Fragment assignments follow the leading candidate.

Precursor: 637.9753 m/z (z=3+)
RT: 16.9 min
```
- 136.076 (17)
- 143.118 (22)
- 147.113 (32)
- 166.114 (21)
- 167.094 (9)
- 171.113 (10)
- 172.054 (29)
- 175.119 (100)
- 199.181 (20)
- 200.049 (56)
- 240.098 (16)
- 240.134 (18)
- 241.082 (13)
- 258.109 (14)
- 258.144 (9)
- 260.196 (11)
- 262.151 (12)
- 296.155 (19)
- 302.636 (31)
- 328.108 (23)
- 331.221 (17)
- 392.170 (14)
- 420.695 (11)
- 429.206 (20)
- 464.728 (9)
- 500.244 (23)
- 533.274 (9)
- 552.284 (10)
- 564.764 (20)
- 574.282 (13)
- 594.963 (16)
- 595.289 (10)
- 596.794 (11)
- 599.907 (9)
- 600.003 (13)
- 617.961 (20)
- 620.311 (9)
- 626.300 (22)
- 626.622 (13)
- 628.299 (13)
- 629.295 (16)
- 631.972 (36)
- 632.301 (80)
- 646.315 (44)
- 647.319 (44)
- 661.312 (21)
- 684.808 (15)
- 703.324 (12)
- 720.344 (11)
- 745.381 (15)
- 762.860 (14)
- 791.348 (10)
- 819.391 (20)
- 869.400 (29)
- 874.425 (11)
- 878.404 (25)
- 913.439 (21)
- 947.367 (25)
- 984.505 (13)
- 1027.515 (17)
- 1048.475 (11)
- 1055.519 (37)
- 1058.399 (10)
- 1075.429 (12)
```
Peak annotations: 166.114 -> y2²⁺; 175.119 -> y1; 240.098 -> b2-H2O; 241.082 -> b2-NH3; 258.109 -> b2; 296.155 -> y4²⁺; 331.221 -> y2; 420.695 -> y6-NH3²⁺; 429.206 -> y6²⁺; 464.728 -> y7²⁺; 500.244 -> y8²⁺; 564.764 -> y9²⁺; 574.282 -> y4-NH3; 594.963 -> y14³⁺; 596.794 -> b10²⁺; 629.295 -> y10²⁺; 631.972 -> precursor-H2O³⁺; 632.301 -> precursor-NH3³⁺; 661.312 -> b11²⁺; 684.808 -> y11-NH3²⁺; 703.324 -> y5-NH3; 720.344 -> y5; 762.860 -> y12-NH3²⁺; 791.348 -> b13²⁺; 819.391 -> y13-NH3²⁺; 869.400 -> b14²⁺; 913.439 -> b7; 1027.515 -> a9; 1055.519 -> b9
Best hit: EQLRQEEAAHEMERR (prob. 0.99)
Modified residues: none
Formula: C76H126N28O28S
Theoretical neutral mass: 1910.9017 Da
Matched intensity: 50%
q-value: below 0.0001
Taxon: Echinococcus multilocularis

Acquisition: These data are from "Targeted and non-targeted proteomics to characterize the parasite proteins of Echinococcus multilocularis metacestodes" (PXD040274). The sample material stems from Echinococcus multilocularis. Experimental condition: material: metacestode vesicle tissue; method: nanoLC C18, Q Exactive, data-dependent label-free. Digestion protease: trypsin. MS/MS fragmentation: HCD.